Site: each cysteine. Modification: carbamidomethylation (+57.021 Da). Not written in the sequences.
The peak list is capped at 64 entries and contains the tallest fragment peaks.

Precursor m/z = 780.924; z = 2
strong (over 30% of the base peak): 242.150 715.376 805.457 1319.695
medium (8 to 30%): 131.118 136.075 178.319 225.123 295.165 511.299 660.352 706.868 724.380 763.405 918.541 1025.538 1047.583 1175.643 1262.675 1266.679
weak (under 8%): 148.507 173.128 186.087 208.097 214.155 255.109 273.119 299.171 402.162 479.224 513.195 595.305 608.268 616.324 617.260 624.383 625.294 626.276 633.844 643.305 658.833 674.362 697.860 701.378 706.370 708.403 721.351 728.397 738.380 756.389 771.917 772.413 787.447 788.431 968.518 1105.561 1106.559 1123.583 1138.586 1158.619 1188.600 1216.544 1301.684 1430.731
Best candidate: LQGSQELPREKYL
Chance of being right: 0.99
Close rivals: none
Mods: none
Elemental formula: C69H113N19O22
Monoisotopic mass: 1559.8308 Da
Bonds covered: 11 of 12
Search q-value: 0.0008
Measured neutral mass: 1559.833 Da
Residues the ladder does not order: R9-E10
Fragment assignments: immonium Y 136.08 | internal QG 186.09 | a2 214.16 | b2-NH3 225.12 | b2 242.15 | internal QGS-H2O 255.11 | internal QGS 273.12 | y2 295.17 | b3 299.17 | internal GSQE 402.16 | internal PREK 511.30 | b6-H2O 625.29 | b6-NH3 626.28 | b11++ 633.84 | b6 643.31 | y11++ 660.35 | internal PREKY 674.36 | b12-H2O++ 706.37 | b12-NH3++ 706.87 | y5 708.40 | b12++ 715.38 | y12++ 724.38 | a7 728.40 | b7-H2O 738.38 | b7 756.39 | precursor-H2O++ 771.92 | precursor-NH3++ 772.41 | y6-H2O 787.45 | y6-NH3 788.43 | y6 805.46 | y7 918.54 | y8 1047.58 | b10 1138.59 | y9-NH3 1158.62 | y9 1175.64 | y10 1262.68 | b11 1266.68 | y11-H2O 1301.68 | y11 1319.70 | y12-NH3 1430.73

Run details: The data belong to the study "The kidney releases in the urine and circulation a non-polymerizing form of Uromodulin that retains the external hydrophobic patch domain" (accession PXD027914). The biological material was derived from Homo sapiens. Sample details: method: Orbitrap Fusion Lumos, chymotrypsin digest, EThcD. The peptides result from digestion with chymotrypsin. Fragmentation mode: HCD.